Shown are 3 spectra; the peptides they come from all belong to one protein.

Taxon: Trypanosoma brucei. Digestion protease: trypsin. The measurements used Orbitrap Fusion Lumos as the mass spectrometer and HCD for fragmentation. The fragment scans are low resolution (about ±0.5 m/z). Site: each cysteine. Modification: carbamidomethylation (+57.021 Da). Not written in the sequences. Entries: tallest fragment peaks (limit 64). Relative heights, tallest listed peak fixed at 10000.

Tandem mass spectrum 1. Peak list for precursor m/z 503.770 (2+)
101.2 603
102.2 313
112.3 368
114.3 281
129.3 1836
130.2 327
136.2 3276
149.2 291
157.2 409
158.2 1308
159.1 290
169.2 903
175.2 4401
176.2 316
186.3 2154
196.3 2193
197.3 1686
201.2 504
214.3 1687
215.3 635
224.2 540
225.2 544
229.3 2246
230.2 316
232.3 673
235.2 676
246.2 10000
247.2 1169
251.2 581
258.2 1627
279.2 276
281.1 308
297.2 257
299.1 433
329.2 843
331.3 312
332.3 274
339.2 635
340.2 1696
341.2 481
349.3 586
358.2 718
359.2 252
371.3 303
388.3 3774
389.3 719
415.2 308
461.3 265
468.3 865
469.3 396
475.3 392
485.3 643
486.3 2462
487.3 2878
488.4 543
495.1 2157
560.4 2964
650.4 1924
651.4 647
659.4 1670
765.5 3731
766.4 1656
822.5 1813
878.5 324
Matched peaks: 175.2 (y1 +R) | 232.3 (y2 +G) | 331.3 (y3 +V) | 388.3 (y4 +G) | 487.3 (y5 +V) | 650.4 (y6 +Y) | 765.5 (y7 +D) | 878.5 (y8 +I) | 157.2 (y1-H2O) | 158.2 (y1-NH3) | 371.3 (y4-NH3) | 224.2 (b2-H2O) | 225.2 (b2-NH3) | 339.2 (b3-H2O) | 340.2 (b3-NH3) | 659.4 (b6-NH3) | 101.2 (a1) | 214.3 (a2) | 329.2 (a3) | 495.1 (prec-H2O++) | 136.2 (imm. Y) | 389.3 (y4 isotope) | 488.4 (y5 isotope) | 651.4 (y6 isotope) | 766.4 (y7 isotope)
Match: QIDYVGVGR
Reliability: 99%
Alternative assignments: -

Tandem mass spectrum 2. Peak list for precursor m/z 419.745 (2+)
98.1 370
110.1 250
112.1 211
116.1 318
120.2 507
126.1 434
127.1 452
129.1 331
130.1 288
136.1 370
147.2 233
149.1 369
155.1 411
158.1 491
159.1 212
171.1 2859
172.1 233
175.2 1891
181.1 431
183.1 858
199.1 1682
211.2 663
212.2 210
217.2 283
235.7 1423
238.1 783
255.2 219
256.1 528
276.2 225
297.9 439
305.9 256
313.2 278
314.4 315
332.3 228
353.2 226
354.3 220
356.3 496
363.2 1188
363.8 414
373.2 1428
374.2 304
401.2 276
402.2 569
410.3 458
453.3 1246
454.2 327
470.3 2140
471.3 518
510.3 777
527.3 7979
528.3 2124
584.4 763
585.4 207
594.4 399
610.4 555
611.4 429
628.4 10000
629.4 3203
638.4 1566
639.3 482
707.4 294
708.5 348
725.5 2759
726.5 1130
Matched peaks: 175.2 (y1 +R) | 276.2 (y2 +T) | 373.2 (y3 +P) | 470.3 (y4 +P) | 235.7 (y4++) | 527.3 (y5 +G) | 628.4 (y6 +T) | 725.5 (y7 +P) | 363.2 (y7++) | 211.2 (b2 +IP) | 356.3 (y3-NH3) | 453.3 (y4-NH3) | 510.3 (y5-NH3) | 610.4 (y6-H2O) | 707.4 (y7-H2O) | 183.1 (a2) | 374.2 (y3 isotope) | 454.2 (y4-NH3 isotope) | 471.3 (y4 isotope) | 528.3 (y5 isotope) | 629.4 (y6 isotope) | 726.5 (y7 isotope)
Match: IPTGPPTR
Reliability: 99%
Alternative assignments: -

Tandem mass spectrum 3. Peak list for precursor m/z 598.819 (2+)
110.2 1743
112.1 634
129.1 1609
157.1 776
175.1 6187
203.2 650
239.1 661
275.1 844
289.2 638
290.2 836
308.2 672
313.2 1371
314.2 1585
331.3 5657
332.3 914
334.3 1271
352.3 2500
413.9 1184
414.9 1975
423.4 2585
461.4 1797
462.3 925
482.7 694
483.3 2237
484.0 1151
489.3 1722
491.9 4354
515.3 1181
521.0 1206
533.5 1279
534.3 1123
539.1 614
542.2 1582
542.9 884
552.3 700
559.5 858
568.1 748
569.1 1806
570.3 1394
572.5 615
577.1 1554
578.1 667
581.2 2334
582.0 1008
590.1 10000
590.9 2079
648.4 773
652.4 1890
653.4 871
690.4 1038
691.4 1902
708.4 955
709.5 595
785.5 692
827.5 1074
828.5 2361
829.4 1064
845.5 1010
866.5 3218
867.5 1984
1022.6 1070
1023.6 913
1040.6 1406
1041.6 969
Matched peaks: 175.1 (y1 +R) | 331.3 (y2 +R) | 708.4 (y5 +YVD) | 845.5 (y6 +H) | 423.4 (y6++) | 491.9 (y7++ +H) | 352.3 (b3 +LTH) | 489.3 (b4 +H) | 652.4 (b5 +Y) | 866.5 (b7 +VD) | 1022.6 (b8 +R) | 157.1 (y1-H2O) | 313.2 (y2-H2O) | 690.4 (y5-H2O) | 691.4 (y5-NH3) | 827.5 (y6-H2O) | 828.5 (y6-NH3) | 334.3 (b3-H2O) | 461.4 (a4) | 590.1 (prec-H2O++) | 110.2 (imm. H) | 653.4 (b5 isotope) | 829.4 (y6-NH3 isotope) | 867.5 (b7 isotope)
Match: LTHHYVDRR
Reliability: 99%
Alternative assignments: -

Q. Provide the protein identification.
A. Uncharacterized protein (Tb09.160.1790, Q38FL2).

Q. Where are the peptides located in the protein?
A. IPTGPPTR (20-27), QIDYVGVGR (160-168), LTHHYVDRR (440-448).

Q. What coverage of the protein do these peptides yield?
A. A total of 26 of 566 residues (5%).